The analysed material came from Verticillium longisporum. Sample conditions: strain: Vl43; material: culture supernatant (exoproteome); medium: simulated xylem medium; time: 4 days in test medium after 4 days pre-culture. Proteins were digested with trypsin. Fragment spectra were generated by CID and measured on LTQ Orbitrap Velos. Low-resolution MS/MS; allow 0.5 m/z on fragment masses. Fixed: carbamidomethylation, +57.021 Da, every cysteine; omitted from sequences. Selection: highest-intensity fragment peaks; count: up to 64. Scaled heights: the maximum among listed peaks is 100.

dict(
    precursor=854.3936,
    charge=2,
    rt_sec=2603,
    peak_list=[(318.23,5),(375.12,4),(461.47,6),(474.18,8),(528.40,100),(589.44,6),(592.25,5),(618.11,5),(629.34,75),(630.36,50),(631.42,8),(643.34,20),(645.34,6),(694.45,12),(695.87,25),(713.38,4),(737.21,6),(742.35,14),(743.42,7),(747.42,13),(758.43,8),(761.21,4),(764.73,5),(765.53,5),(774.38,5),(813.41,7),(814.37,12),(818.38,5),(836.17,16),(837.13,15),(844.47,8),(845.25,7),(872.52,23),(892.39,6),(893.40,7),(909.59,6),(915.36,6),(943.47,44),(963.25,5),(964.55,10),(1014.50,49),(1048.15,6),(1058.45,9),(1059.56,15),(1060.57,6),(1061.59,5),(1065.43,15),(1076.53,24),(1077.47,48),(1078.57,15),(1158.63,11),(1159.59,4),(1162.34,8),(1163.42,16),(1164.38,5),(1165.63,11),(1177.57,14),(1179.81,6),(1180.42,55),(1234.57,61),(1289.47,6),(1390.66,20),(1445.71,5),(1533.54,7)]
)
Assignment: WMGVGYAANDDPE(+14.02)IR [fairly high]
PTMs: methylation on E13
Chemical formula: C75H110N20O24S
Explained intensity: 51%
Bonds covered: 11 of 14
Order not shown by the fragments: W1-M2, P12-I14
Marked peaks: y4 (528.40); y5 (643.34); y6 (758.43); y7 (872.52); y8 (943.47); y9 (1014.50); y10 (1177.57); y10^2 (589.44); y11 (1234.57); y13 (1390.66); y13^2 (695.87); b2 (318.23); b3 (375.12); b4 (474.18); b6 (694.45); b10 (1065.43); b11 (1180.42); b14 (1533.54); b7-H2O (747.42); b8-H2O (818.38); b11-NH3 (1163.42); b11-NH3 iso1 (1164.38)